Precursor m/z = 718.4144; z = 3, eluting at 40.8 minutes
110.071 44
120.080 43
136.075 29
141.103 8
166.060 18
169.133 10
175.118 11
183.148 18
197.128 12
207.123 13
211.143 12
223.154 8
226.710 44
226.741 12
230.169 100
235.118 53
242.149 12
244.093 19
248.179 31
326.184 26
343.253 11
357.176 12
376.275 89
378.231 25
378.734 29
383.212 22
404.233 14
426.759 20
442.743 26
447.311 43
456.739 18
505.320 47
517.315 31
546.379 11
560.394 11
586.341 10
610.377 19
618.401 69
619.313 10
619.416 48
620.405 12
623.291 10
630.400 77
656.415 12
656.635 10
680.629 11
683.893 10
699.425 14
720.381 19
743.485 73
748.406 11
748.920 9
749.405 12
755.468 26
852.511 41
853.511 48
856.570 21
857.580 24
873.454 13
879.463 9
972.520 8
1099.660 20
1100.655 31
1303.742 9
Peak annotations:
- 110.071: Imm-H
- 230.169: tag ion
- 357.176: LQD internal
- 376.275: y1
- 378.231: y4(2+)
- 404.233: b2
- 426.759: y5(2+)
- 505.320: y2
- 517.315: b3
- 618.401: y3
- 630.400: b4
- 743.485: b5
- 852.511: y5
- 856.570: b6
- 1099.660: b8
Peptide matches:
1) (tmt)-SSILLLQDMAPHLEK(tmt), 99%
Mods: a TMT 6/10/11-plex tag on the N-terminus and a TMT 6/10/11-plex tag on K15; Calculated mass: 2152.2332 Da; Matched intensity: 42%; Backbone bonds with an ion: 11 of 14; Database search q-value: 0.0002

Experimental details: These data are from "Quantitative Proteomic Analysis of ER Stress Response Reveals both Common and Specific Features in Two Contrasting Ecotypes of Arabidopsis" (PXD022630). Biological source: Arabidopsis thaliana. The sample: material: whole seedlings. Digestion enzyme: trypsin. Mass spectrometer: Q Exactive. Fragmentation method: HCD.